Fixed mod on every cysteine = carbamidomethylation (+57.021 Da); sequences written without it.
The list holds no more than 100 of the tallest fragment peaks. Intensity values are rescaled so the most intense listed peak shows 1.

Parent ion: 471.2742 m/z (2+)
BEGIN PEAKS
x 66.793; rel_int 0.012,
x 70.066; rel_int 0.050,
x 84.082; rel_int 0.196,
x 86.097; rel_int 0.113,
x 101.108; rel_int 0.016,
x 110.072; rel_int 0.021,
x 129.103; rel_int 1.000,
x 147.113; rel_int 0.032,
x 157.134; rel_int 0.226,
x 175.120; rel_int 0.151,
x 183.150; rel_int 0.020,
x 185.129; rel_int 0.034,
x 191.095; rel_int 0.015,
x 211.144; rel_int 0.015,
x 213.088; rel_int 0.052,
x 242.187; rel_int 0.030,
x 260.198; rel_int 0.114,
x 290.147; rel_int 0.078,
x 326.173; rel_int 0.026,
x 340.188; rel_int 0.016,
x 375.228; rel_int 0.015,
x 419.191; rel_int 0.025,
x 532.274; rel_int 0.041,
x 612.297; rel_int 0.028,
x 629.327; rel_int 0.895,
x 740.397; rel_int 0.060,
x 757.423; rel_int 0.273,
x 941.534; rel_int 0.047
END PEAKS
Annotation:
y1 175.120
y2 290.147
y3 419.191
y4 532.274
y5 629.327
y6 757.423
b2 185.129
y5-17 612.297
y6-17 740.397
a2 157.134
int(PL-28) 183.150
int(PL) 211.144
int(IK) 242.187
int(PLE) 340.188
immonium P 70.066
immonium K-17 84.082
immonium L/I 86.097
immonium K 101.108
Candidate peptides:
1) AIKPLEDR: 0.99
Modifications: none
Monoisotopic mass: 940.5342 Da
Backbone bonds with an ion: 6 of 7
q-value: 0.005
Residues whose order the peaks leave open: A1-I2

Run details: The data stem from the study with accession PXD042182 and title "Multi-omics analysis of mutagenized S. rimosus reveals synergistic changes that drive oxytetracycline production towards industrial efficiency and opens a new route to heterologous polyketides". Organism: Streptomyces rimosus subsp. rimosus. Protease: trypsin. Instrument | Q Exactive HF. Where isotope peaks gave a fragment's charge, it was converted to its singly charged m/z.